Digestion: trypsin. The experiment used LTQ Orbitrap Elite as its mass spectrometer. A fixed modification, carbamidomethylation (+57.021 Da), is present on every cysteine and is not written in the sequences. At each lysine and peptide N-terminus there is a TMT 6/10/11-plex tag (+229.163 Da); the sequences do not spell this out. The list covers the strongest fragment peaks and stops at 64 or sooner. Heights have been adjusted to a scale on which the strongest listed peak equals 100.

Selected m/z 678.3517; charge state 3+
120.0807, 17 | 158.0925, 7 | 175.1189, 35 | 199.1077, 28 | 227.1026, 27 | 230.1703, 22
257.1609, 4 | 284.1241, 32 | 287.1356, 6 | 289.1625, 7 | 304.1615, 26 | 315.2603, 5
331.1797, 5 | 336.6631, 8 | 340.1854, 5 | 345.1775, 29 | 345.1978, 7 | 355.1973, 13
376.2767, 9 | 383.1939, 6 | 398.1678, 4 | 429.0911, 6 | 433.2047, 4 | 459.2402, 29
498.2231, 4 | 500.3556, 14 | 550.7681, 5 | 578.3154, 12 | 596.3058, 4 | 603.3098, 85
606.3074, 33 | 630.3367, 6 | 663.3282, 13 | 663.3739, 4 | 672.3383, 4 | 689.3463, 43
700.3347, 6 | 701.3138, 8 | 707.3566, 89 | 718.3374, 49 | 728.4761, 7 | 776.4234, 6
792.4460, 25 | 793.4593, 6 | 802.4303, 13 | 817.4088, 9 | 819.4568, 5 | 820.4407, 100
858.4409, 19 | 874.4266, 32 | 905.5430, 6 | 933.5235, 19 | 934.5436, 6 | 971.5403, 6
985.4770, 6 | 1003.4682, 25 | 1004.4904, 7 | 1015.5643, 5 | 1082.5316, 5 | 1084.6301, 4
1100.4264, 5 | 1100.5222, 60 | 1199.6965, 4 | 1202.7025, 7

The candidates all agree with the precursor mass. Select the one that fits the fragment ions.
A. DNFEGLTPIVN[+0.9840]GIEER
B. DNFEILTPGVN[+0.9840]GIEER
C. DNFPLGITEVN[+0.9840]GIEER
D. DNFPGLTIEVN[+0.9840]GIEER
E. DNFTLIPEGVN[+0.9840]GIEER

Option: E; peptide: DNFTLIPEGVN[+0.9840]GIEER.

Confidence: 0.99
Peak labels: 120.08 F immonium; 158.09 y1-NH3; 175.12 y1; 199.11 internal-PE-CO; 227.10 internal-PE; 230.17 cleaved tag; 284.12 internal-PEG; 287.14 y2-NH3; 304.16 y2; 340.19 internal-IPE; 345.20 b1; 383.19 internal-PEGV; 433.20 y3; 459.24 b2; 498.22 internal-PEGVN[+0.9840]; 550.77 y10 2+; 578.32 a3; 603.31 y5; 606.31 b3; 689.35 b4-H2O; 701.31 y6-NH3; 707.36 b4; 718.34 y6; 792.45 a5; 802.43 b5-H2O; 817.41 y7; 820.44 b5; 874.43 y8; 933.52 b6; 1003.47 y9; 1100.52 y10